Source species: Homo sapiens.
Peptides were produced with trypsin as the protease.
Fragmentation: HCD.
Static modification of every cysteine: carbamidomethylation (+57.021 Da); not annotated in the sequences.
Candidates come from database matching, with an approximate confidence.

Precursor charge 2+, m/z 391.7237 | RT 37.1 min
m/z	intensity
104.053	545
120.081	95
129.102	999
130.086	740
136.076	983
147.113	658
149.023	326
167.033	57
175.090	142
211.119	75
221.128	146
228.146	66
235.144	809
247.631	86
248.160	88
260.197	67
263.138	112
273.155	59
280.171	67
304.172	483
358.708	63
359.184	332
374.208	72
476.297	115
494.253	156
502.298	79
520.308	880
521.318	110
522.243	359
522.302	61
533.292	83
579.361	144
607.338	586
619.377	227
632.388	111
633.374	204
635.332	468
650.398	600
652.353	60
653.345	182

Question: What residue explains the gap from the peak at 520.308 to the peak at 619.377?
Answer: A gap of 99.069 fits valine (V), residue mass 99.068.

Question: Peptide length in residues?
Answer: The peptide is 7 residues long.

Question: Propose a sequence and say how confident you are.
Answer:
1. YVGSKTK (95%)

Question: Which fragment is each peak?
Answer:
- 147.113: y1
- 248.160: y2
- 520.308: y5
- 619.377: y6
- 263.138: b2
- 129.102: y1-18
- 130.086: y1-17
- 502.298: y5-18
- 235.144: a2
- 273.155: internal GSK
- 136.076: imm Y

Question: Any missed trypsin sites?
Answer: The sequence shows 1: after K5.

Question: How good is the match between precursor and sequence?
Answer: We calculate m/z 391.7240, so the error is -0.7 ppm.

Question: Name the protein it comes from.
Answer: Alpha-synuclein (SNCA, P37840), residues 39 to 45.